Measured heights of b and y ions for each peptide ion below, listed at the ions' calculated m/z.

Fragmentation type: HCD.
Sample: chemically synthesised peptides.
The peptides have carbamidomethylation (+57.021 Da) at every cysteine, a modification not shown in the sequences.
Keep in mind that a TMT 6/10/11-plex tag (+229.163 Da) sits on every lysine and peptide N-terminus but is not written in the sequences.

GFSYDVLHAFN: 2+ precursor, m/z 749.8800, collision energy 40
133.061 / 4 y1, 280.129 / 2 y2
287.192 / 5 b1, 434.260 / 7 b2
488.225 / 3 y4, 521.292 / 10 b3
574.801 / 2 b8^2+, 684.355 / 6 b4
799.382 / 100 b5, 898.451 / 39 b6
1011.535 / 20 b7

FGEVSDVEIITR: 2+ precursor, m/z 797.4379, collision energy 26
175.119 / 22 y1, 377.239 / 27 b1
434.260 / 4 b2, 502.335 / 47 y4
563.303 / 33 b3, 662.371 / 16 b4
730.446 / 81 y6, 749.403 / 5 b5
864.430 / 100 b6, 963.498 / 5 b7
1031.573 / 27 y9, 1092.541 / 56 b8
1160.616 / 5 y10, 1205.625 / 24 b9
1217.637 / 30 y11, 1318.709 / 18 b10
1419.757 / 5 b11

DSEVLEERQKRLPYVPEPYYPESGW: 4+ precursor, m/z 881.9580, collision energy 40
205.097 / 100 y1, 262.119 / 66 y2
345.197 / 26 b1, 349.151 / 15 y3
432.229 / 7 b2, 478.193 / 3 y4
561.272 / 24 b3, 575.246 / 34 y5
594.309 / 5 b8^2+, 610.348 / 5 b11^3+
648.042 / 1 b12^3+, 660.340 / 18 b4
680.393 / 4 b13^3+, 734.748 / 18 b14^3+
738.309 / 3 y6, 767.770 / 20 b15^3+
773.424 / 12 b5, 800.121 / 9 b16^3+
836.967 / 2 b10^2+, 843.136 / 63 b17^3+
875.486 / 37 b18^3+, 902.467 / 21 b6
915.018 / 3 b11^2+, 929.841 / 29 b19^3+
971.560 / 3 b12^2+, 984.195 / 8 b20^3+
1016.546 / 3 b21^3+, 1031.509 / 6 b7
1059.560 / 6 b22^3+, 1101.618 / 4 b14^2+
1151.152 / 3 b15^2+, 1199.678 / 3 b16^2+
1264.200 / 8 b17^2+, 1376.700 / 2 y20^2+
1394.258 / 3 b19^2+

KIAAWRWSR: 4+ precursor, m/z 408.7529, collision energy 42
175.119 / 100 y1, 202.115 / 2 y4^3+
262.151 / 31 y2, 294.218 / 60 b1^2+
302.669 / 2 y4^2+, 350.760 / 66 b2^2+
386.278 / 73 b3^2+, 395.594 / 6 b6^3+
395.709 / 4 y5^2+, 421.797 / 34 b4^2+
448.230 / 46 y3, 466.746 / 11 y7^2+
486.631 / 4 b8^3+, 514.836 / 6 b5^2+
587.428 / 6 b1